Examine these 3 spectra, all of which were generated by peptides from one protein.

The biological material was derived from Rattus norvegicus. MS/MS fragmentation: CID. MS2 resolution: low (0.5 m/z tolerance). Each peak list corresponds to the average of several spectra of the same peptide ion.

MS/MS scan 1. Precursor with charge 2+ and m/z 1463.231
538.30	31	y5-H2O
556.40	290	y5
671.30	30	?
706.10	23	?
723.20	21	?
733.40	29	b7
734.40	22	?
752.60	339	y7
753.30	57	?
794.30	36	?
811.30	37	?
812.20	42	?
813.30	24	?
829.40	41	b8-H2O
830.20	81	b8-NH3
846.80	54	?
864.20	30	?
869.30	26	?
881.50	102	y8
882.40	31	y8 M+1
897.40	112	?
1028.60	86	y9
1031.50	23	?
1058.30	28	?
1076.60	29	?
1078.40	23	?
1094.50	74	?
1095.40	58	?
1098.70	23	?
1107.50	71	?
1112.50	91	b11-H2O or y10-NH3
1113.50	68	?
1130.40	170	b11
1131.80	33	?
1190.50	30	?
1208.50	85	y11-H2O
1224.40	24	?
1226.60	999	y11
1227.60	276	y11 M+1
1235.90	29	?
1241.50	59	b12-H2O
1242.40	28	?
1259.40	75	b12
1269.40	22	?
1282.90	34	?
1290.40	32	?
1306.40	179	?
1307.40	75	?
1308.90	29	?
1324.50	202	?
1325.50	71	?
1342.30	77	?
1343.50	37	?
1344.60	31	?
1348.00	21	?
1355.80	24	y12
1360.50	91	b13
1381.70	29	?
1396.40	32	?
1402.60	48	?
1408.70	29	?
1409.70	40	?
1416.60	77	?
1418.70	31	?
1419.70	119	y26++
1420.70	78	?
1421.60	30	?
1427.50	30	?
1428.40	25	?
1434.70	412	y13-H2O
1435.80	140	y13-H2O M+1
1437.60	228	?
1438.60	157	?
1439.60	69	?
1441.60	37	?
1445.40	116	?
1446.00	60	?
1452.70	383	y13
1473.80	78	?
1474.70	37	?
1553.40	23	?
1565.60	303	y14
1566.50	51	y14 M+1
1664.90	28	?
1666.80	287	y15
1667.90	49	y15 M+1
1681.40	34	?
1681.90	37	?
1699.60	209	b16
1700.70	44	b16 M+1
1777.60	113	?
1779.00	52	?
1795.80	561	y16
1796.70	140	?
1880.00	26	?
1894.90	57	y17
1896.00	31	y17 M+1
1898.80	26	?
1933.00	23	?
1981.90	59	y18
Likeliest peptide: STCAQLENPSVETLPEPTFEPVPIQAK
ID confidence: 99%

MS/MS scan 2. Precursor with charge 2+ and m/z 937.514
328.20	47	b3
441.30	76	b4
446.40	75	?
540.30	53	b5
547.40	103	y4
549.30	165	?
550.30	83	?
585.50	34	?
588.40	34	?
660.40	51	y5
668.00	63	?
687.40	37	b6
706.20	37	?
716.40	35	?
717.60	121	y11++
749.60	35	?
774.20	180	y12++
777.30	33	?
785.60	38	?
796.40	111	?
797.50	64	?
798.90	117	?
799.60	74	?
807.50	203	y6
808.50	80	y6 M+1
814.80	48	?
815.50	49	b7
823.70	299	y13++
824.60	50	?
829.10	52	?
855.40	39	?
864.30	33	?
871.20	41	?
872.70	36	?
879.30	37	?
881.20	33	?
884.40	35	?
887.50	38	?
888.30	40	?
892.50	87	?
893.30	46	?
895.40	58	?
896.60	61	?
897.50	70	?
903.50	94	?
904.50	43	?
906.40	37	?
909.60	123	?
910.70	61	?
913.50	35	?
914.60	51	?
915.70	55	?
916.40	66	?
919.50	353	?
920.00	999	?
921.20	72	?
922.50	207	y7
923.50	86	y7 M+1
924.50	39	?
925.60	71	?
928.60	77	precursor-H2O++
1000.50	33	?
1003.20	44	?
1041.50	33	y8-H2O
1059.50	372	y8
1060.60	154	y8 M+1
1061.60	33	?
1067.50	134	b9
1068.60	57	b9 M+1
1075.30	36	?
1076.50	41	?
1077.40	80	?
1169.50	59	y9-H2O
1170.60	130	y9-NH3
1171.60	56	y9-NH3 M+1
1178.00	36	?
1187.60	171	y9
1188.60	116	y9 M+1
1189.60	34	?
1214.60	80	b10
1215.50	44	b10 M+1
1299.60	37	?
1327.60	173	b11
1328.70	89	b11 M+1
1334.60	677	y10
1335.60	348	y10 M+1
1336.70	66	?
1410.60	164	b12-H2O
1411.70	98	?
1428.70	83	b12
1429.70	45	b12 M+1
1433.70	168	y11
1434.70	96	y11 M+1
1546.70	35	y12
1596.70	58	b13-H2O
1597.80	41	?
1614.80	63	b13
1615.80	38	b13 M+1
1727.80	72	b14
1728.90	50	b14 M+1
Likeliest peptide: VEVLVFQHDFLTWIK
ID confidence: 99%

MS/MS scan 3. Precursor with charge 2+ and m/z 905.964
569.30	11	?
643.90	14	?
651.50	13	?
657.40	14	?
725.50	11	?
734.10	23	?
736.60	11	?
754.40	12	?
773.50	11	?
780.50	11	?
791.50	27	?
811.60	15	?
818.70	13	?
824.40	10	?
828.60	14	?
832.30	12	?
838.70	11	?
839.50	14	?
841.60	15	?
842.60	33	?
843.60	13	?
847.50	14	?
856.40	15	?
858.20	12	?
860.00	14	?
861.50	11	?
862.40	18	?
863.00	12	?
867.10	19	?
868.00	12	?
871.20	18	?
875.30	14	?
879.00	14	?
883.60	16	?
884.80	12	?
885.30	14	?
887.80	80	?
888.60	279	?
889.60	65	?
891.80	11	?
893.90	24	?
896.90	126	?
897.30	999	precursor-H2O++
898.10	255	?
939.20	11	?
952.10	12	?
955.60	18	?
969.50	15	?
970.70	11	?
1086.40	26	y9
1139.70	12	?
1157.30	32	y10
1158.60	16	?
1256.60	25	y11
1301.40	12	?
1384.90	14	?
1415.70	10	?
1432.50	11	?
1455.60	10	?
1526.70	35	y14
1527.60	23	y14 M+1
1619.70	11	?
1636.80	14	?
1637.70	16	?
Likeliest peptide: QRAAQVAMIANFMGFR
ID confidence: 99%

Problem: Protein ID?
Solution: Angiotensinogen (Agt, P01015).

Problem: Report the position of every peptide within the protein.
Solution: STCAQLENPSVETLPEPTFEPVPIQAK (40-66), QRAAQVAMIANFMGFR (92-107), VEVLVFQHDFLTWIK (347-361).

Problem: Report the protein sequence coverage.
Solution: That is 58 of 477 residues, so 12%.